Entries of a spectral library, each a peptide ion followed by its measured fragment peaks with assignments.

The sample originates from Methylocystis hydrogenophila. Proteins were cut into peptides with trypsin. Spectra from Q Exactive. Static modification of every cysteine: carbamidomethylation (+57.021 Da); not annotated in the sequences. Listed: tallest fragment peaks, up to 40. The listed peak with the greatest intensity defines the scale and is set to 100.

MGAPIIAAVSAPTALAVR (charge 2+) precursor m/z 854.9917
120.081; 10
129.102; 8
136.076; 10
169.134; 8
175.119; 13 <y1>
183.149; 37 <int. PI-CO>
189.069; 8 <b2>
197.129; 11
211.144; 41 <int. PI>
256.093; 8
260.106; 11 <b3>
263.139; 14
274.103; 11
324.228; 27 <int. PII>
328.168; 9
339.203; 9 <int. GAPI>
357.159; 12 <b4>
395.266; 16 <int. APII>
442.250; 17 <a5>
452.289; 8
466.302; 19 <int. PIIAA>
470.243; 27 <b5>
555.333; 12 <a6>
565.373; 9 <int. PIIAAV>
583.323; 19 <b6>
654.364; 11 <b7>
667.312; 8
725.410; 9
727.446; 48 <y7>
798.486; 34 <y8>
885.516; 98 <y9>
957.516; 21
984.584; 59 <y10>
1014.536; 40
1055.622; 75 <y11>
1126.659; 100 <y12>
1239.742; 49 <y13>
1269.634; 8
1323.745; 20
1333.626; 9
Est. probability: 0.99

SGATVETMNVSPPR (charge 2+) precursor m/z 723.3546
110.072; 6
120.081; 18
129.102; 11
136.076; 8
145.061; 11 <b2>
147.113; 6
173.093; 7 <int. AT>
173.129; 12 <int. TV-CO>
175.119; 19 <y1>
201.124; 10 <int. TV>
207.114; 8
216.098; 18 <b3>
233.165; 18
272.172; 9 <y2>
299.135; 41 <b4-H2O>
317.146; 21 <b4>
352.199; 8 <y3-NH3>
369.225; 56 <y3>
370.206; 10
388.221; 6
398.204; 27 <b5-H2O>
439.104; 6
456.257; 43 <y4>
457.112; 7
527.248; 6 <b6-H2O>
555.328; 10 <y5>
646.343; 17
669.368; 27 <y6>
713.851; 8
714.350; 9 <precursor-H2O++>
800.407; 19 <y7>
855.448; 6
901.457; 54 <y8>
1012.489; 9 <y9-H2O>
1013.482; 9 <y9-NH3>
1030.499; 100 <y9>
1129.566; 37 <y10>
1230.622; 8 <y11>
1259.571; 14
1260.570; 17
Est. probability: 0.99

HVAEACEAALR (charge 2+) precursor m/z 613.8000
86.097; 3 <Imm-L/I>
110.053; 5
110.072; 58 <Imm-H>
129.102; 5
136.076; 3
138.066; 7
143.118; 2 <int. VA-CO>
147.113; 2
158.093; 2 <y1-NH3>
164.118; 6
171.113; 2 <int. VA>
175.119; 17 <y1>
192.113; 3
209.140; 87 <a2>
220.108; 1
232.140; 3
237.134; 66 <b2>
244.166; 3
290.161; 11 <b3-H2O>
308.171; 6 <b3>
359.241; 2 <y3>
370.172; 3
387.202; 2
430.280; 5 <y4>
437.215; 3 <b4>
450.709; 3
472.280; 2
499.233; 15
508.258; 2
596.291; 2
604.798; 4 <precursor-H2O++>
719.350; 5 <y6>
766.338; 2
790.386; 14 <y7>
797.313; 1
900.422; 2
919.429; 13 <y8>
939.405; 1 <b9>
990.466; 100 <y9>
1089.534; 25 <y10>
Est. probability: 0.99